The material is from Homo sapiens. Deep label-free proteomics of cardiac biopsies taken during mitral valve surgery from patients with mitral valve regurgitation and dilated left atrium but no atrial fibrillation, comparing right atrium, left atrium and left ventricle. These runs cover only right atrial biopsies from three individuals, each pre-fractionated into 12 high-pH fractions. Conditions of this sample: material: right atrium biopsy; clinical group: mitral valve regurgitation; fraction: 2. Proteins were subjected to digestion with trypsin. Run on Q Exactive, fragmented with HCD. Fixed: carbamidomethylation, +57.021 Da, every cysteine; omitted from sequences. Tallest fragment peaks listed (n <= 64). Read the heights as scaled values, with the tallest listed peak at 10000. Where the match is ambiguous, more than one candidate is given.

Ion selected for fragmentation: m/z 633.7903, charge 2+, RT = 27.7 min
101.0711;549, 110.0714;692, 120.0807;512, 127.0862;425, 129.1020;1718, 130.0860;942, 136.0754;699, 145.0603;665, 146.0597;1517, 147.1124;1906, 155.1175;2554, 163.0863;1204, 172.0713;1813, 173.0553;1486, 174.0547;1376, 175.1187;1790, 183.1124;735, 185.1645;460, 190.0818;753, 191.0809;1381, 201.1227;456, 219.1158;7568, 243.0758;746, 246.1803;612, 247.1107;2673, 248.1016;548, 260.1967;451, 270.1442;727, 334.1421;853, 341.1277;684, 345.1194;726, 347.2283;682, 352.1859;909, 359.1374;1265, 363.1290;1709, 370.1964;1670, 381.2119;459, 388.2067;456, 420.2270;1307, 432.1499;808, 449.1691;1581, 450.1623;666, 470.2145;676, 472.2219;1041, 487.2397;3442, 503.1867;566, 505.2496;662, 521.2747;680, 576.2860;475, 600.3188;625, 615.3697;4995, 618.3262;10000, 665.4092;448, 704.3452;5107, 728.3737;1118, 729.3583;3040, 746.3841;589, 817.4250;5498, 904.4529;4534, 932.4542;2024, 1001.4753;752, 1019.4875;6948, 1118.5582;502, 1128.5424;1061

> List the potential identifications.
DGW[+3.9949]SAQPTCIK
Probability: 0.90

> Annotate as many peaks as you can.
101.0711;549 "immonium Q", 110.0714;692 "?", 120.0807;512 "?", 127.0862;425 "?", 129.1020;1718 "y1-H2O+", 130.0860;942 "y1-NH3+", 136.0754;699 "?", 145.0603;665 "a2+", 146.0597;1517 "?", 147.1124;1906 "y1+", 155.1175;2554 "?", 163.0863;1204 "?", 172.0713;1813 "?", 173.0553;1486 "b2+", 174.0547;1376 "?", 175.1187;1790 "?", 183.1124;735 "?", 185.1645;460 "?", 190.0818;753 "?", 191.0809;1381 "?", 201.1227;456 "?", 219.1158;7568 "?", 243.0758;746 "?", 246.1803;612 "?", 247.1107;2673 "?", 248.1016;548 "?", 260.1967;451 "y2+", 270.1442;727 "?", 334.1421;853 "?", 341.1277;684 "PTC-H2O internal", 345.1194;726 "b3-H2O+", 347.2283;682 "?", 352.1859;909 "?", 359.1374;1265 "PTC internal", 363.1290;1709 "b3+", 370.1964;1670 "?", 381.2119;459 "?", 388.2067;456 "?", 420.2270;1307 "y3+", 432.1499;808 "b4-H2O+", 449.1691;1581 "?", 450.1623;666 "b4+", 470.2145;676 "?", 472.2219;1041 "PTCI internal", 487.2397;3442 "?", 503.1867;566 "b5-H2O+", 505.2496;662 "?", 521.2747;680 "y4+", 576.2860;475 "?", 600.3188;625 "y5-H2O+", 615.3697;4995 "?", 618.3262;10000 "y5+", 665.4092;448 "?", 704.3452;5107 "?", 728.3737;1118 "y6-H2O+", 729.3583;3040 "y6-NH3+", 746.3841;589 "y6+", 817.4250;5498 "y7+", 904.4529;4534 "y8+", 932.4542;2024 "?", 1001.4753;752 "?", 1019.4875;6948 "?", 1118.5582;502 "?", 1128.5424;1061 "?"

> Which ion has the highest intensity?
m/z 618.3262 corresponds to y5+, i.e. the last 5 residues (PTCIK), charge 1+.